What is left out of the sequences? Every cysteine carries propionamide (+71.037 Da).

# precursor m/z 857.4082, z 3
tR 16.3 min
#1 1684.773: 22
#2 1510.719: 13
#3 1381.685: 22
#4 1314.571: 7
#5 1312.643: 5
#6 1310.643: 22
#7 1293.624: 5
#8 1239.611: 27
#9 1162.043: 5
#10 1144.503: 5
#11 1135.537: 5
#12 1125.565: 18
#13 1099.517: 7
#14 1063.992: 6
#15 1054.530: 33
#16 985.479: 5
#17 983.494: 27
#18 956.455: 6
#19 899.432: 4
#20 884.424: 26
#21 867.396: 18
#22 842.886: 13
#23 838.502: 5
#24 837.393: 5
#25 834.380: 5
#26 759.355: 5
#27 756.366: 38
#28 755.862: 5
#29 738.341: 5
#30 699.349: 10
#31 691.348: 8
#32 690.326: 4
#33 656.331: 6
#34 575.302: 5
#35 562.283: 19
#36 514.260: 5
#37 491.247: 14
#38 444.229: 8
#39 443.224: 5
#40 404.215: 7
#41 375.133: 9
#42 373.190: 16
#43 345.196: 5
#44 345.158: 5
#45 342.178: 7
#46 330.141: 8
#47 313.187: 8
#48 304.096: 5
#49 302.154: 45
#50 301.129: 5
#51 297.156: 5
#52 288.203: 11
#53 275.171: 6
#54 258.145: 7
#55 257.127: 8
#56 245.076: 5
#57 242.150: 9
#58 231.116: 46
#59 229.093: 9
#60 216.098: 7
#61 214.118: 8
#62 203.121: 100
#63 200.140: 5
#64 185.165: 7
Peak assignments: {"404.215": "y3 +QEK", "491.247": "y4 +S", "562.283": "y5 +A", "699.349": "y6 +H", "756.366": "y7 +G", "884.424": "y8 +Q", "983.494": "y9 +V", "1054.530": "y10 +A", "1125.565": "y11 +A", "1239.611": "y12 +N", "1310.643": "y13 +A", "1381.685": "y14 +A", "691.348": "y14^2+", "1510.719": "y15 +E", "755.862": "y15^2+", "1684.773": "y16 +C", "842.886": "y16^2+", "899.432": "y17^2+ +L", "956.455": "y18^2+ +N", "1063.992": "y20^2+ +TN", "1099.517": "y21^2+ +A", "231.116": "b2 +MV", "302.154": "b3 +A", "373.190": "b4 +A", "444.229": "b5 +A", "258.145": "y2-H2O", "867.396": "y8-NH3", "1293.624": "y13-NH3", "834.380": "y16-NH3^2+", "1162.043": "y23-NH3^2+", "203.121": "a2", "345.196": "a4", "214.118": "AAA internal", "216.098": "TN internal", "229.093": "NN internal", "242.150": "VAA internal", "257.127": "AAN internal", "304.096": "CE internal", "313.187": "VAAA internal", "330.141": "TNN internal", "342.178": "NNL internal", "375.133": "CEA internal", "443.224": "TNNL internal"}
Peptide call: MVAAATNNLCEAANAAVQGHASQEK
ID confidence: 99%
Mods: only the fixed ones
Calculated monoisotopic mass: 2569.2013 Da
Share of listed intensity explained: 85%
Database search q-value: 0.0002
Protein match: Talin-1 (TLN1, Q9Y490)
Residues: 2399-2423
Protein's organism: Homo sapiens
Measured neutral mass: 2569.203 Da
Order not shown by the fragments: M1-V2, T6-N7, Q23-K25

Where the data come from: The sample comes from Homo sapiens. Experimental condition: material: cerebral thrombus; clinical group: acute ischemic stroke with large vessel occlusion; treatment: mechanical thrombectomy; extract: gel portion 130-40 kDa, in-gel tryptic digest. Enzyme used for proteolysis: trypsin. For these measurements the instrument was Q Exactive and fragmentation was done by HCD.